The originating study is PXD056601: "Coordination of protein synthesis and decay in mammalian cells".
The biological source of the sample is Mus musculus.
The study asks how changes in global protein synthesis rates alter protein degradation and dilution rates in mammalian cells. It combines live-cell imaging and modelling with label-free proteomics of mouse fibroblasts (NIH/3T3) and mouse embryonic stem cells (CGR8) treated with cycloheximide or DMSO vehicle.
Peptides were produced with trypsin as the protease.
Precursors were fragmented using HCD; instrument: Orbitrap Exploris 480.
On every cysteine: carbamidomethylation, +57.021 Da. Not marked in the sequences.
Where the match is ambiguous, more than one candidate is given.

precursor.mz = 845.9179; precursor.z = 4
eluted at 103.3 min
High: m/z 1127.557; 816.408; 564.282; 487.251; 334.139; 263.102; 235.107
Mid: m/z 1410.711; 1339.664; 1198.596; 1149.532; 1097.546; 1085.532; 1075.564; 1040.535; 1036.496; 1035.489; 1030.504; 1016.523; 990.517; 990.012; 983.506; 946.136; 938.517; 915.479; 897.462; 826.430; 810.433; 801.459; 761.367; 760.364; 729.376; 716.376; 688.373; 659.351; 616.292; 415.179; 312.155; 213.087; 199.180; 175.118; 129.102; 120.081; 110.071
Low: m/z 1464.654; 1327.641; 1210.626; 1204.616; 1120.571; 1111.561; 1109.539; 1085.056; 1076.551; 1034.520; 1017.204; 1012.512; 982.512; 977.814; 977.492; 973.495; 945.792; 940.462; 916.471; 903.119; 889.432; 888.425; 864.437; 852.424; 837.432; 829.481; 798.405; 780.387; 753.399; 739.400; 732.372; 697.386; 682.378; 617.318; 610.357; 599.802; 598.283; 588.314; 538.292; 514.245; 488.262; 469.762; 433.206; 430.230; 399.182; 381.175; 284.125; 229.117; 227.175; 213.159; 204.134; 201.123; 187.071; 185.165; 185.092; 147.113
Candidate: DFAVLEDHTLAHSLQEQEIEHHLASNIQR 0.99
Formula: C146H226N44O49 | Calculated monoisotopic mass: 3379.6545 Da | Error: -3.6 ppm | Intensity explained: 33% | Backbone bonds with an ion: 17 of 28 | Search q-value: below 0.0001 | Source protein: Coiled-coil domain-containing protein 50 (Ccdc50, Q810U5) | Taxon: Mus musculus
Labelled peaks: parent+++ 1127.557 | a2 235.107 | b3 334.139 | b2 263.102 | imm H 110.071 | y17++ 1016.523 | y7 801.459 | y6 688.373 | y25+++ 983.506 | y8 938.517 | y9 1075.564 | y1 175.118 | y11++ 659.351 | imm F 120.081 | b4 433.206 | y9++ 538.292 | y15++ 916.471 | y19++ 1120.571 | y8++ 469.762 | y18++ 1085.056 | y19-H2O++ 1111.561 | y10 1204.616 | y22+++ 864.437 | y14++ 852.424 | y24+++ 945.792